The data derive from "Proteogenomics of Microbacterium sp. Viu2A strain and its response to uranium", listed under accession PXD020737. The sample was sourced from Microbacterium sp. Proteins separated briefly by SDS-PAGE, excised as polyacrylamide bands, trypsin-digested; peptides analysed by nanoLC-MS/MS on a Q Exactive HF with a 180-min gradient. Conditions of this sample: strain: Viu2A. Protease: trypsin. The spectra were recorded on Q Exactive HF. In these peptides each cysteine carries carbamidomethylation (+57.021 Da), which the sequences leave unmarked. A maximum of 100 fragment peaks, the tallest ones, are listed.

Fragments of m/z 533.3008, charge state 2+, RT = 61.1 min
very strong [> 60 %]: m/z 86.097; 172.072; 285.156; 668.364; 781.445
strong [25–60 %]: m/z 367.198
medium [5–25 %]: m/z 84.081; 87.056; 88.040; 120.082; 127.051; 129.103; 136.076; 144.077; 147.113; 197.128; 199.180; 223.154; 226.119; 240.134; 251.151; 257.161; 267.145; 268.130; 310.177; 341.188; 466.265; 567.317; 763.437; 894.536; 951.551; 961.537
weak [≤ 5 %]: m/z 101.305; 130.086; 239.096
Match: NGLLTTVGYK
Certainty: confident
Close rivals: n/a
Precursor error: +0.4 ppm
Backbone bonds with an ion: 9 of 9
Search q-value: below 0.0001
From protein: Glycerol kinase GlpK (glpK, A0ACD4B1M4)
Position in protein: 285-294
Measured neutral mass: 1064.587 Da
Stretches of unproven order: none
Peak assignments:
- 84.081: imm K-NH3
- 86.097: imm L/I
- 87.056: a1
- 129.103: y1-H2O
- 130.086: y1-NH3
- 136.076: imm Y
- 144.077: a2
- 147.113: y1
- 172.072: b2
- 257.161: a3
- 267.145: b3-H2O
- 268.130: b3-NH3
- 285.156: b3
- 310.177: y2
- 367.198: y3
- 466.265: y4
- 567.317: y5
- 668.364: y6
- 763.437: y7-H2O
- 781.445: y7
- 894.536: y8
- 951.551: y9